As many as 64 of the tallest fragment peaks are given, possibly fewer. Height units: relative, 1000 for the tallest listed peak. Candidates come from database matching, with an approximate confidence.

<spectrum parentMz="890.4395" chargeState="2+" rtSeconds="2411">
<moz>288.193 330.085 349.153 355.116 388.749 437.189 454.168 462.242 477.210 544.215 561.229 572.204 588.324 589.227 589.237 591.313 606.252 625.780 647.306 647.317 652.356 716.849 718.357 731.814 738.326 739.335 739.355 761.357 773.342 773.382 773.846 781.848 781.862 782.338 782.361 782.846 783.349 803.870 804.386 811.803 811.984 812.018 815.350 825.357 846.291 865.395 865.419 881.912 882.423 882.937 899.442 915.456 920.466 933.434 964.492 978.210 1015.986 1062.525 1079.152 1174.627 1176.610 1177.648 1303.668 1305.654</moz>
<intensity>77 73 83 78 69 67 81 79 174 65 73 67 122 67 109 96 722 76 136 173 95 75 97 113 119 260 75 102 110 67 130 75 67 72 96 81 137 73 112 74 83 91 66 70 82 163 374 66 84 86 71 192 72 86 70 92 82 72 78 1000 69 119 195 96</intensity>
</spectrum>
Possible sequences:
1) YANQEPIVFANASAER 0.99
PTMs: none
Bond coverage: 8 of 15
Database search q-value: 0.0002
Taxon: Candidatus Lokiarchaeum
Ions assigned: b3 349.153; b4 477.210; b5-NH3 589.227; b5 606.252; y6 647.306; y7 718.357; y14++ 773.382; y8 865.419; precursor-NH3++ 881.912; b8 915.456; y9 964.492; b9 1062.525; y11 1174.627; y12 1303.668

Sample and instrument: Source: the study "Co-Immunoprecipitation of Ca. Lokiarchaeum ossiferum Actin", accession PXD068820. The sample was obtained from Candidatus Lokiarchaeum ossiferum. Experimental condition: material: formaldehyde-crosslinked cell lysate; treatment: anti-Lokiactin antibody pull-down; extract: immunoprecipitation, on-bead digest. The peptides result from digestion with trypsin. The data come from timsTOF HT.